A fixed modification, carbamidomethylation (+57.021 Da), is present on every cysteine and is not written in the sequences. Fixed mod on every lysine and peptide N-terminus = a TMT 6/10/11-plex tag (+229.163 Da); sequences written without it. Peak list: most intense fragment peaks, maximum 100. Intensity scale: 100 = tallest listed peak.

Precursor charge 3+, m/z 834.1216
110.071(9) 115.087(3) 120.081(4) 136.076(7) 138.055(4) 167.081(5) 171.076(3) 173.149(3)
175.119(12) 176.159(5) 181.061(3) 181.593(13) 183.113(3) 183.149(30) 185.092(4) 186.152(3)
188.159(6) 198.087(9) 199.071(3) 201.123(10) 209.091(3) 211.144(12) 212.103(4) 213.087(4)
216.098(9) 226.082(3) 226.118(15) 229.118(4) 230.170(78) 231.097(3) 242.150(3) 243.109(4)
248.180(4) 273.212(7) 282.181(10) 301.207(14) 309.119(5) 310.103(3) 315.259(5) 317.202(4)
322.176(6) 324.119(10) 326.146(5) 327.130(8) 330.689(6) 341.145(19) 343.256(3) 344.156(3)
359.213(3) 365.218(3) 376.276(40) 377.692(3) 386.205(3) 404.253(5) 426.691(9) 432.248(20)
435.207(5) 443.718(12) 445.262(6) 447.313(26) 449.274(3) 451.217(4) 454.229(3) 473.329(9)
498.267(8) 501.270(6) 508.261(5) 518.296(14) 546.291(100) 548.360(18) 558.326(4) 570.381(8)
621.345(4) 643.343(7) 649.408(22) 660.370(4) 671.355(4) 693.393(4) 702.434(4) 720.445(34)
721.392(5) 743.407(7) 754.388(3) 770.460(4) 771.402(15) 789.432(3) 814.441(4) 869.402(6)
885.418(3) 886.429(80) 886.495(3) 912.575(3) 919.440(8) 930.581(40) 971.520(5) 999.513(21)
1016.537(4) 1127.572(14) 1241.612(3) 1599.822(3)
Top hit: AMNPQDLQNTEVPIATTAK (very strong)
Molecular formula: C102[13C]8H184N26[15N]2O35S; Monoisotopic mass: 2499.3409 Da; Precursor mass error: +0.8 ppm; Explained intensity: 71%; Bonds covered: 15 of 18; Residues whose order the peaks leave open: T10-V12, P13-I14
Fragment matches:
y1 +K 376.28
y2 +A 447.31
y3 +T 548.36
y4 +T 649.41
y5 +A 720.45
y7 +PI 930.58
b1 +A 301.21
b2 +M 432.25
b3 +N 546.29
b4 +P 643.34
b5 +Q 771.40
b6 +D 886.43
b7 +L 999.51
b8 +Q 1127.57
b9 +N 1241.61
y5-H2O 702.43
y7-H2O 912.58
b6-NH3 869.40
a1 273.21
a2 404.25
a3 518.30
a5 743.41
a7 971.52
int. PI-CO 183.15
int. NT-H2O 198.09
int. DL-CO 201.12
int. PI 211.14
int. NP 212.10
int. TE-H2O 213.09
int. NT 216.10
int. PQ 226.12
int. DL 229.12
int. TE 231.10
int. LQ 242.15
int. QN 243.11
int. PIA 282.18
int. QNT-H2O 326.15
int. PQD 341.15
int. QNT 344.16
int. PQDL 454.23
cleaved tag 230.17

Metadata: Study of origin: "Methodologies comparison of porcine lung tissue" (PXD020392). Organism of origin: Sus scrofa domesticus. Conditions of this sample: material: lung tissue; tmt mix: control and hydrogen sulfide inhalation lung samples; fraction: fraction 4. Proteolysis was carried out with trypsin. Mass spectrometer Orbitrap Fusion Lumos, fragmentation HCD.